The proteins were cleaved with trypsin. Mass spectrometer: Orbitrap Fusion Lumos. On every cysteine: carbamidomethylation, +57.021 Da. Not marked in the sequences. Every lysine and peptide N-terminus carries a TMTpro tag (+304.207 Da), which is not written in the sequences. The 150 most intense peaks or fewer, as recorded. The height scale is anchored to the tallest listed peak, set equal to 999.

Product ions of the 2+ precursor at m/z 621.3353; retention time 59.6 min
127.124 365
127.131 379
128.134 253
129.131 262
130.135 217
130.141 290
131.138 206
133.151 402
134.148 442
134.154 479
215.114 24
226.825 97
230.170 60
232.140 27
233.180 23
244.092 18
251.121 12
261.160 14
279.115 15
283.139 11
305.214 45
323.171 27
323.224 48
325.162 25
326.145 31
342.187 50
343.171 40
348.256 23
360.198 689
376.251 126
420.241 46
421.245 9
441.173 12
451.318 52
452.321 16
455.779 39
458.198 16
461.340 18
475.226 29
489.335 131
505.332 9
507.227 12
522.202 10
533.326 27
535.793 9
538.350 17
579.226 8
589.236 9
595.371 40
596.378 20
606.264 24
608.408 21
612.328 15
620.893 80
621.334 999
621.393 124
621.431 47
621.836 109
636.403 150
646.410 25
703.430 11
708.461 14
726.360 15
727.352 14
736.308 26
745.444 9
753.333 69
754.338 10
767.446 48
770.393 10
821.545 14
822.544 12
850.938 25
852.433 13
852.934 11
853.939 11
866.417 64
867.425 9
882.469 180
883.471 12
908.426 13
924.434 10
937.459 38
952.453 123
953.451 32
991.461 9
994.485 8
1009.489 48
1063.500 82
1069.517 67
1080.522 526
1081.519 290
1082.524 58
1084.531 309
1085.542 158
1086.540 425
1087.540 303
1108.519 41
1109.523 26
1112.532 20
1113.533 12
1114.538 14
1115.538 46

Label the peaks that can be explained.
232.140 = y2, 360.198 = y3, 475.226 = y4, 606.264 = y5, 753.333 = y6, 866.417 = y7, 376.251 = b1, 489.335 = b2, 636.403 = b3, 767.446 = b4, 882.469 = b5, 215.114 = y2-NH3, 342.187 = y3-H2O, 343.171 = y3-NH3, 458.198 = y4-NH3, 589.236 = y5-NH3, 736.308 = y6-NH3, 348.256 = a1, 461.340 = a2, 608.408 = a3, 612.328 = prec-H2O²⁺, 621.334 = prec²⁺, 507.227 = IFMD internal, 522.202 = FMDQ internal, 305.214 = whole tag, 127.124 = reporter, 127.131 = reporter, 128.134 = reporter, 129.131 = reporter, 130.135 = reporter, 130.141 = reporter, 131.138 = reporter, 133.151 = reporter, 134.148 = reporter, 134.154 = reporter, 621.836 = prec²⁺+i, 754.338 = y6+i, 867.425 = y7+i, 883.471 = b5+i

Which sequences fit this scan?
AIFMDQGR
ID confidence: 0.99
Other contenders: none found

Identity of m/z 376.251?
Assignment for m/z 376.251: b1, i.e. the first residue (A), charge 1+.

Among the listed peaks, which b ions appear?
b1, b2, b3, b4 and b5.

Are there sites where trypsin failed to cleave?
Zero missed sites.

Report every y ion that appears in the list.
y2, y3, y4, y5, y6 and y7.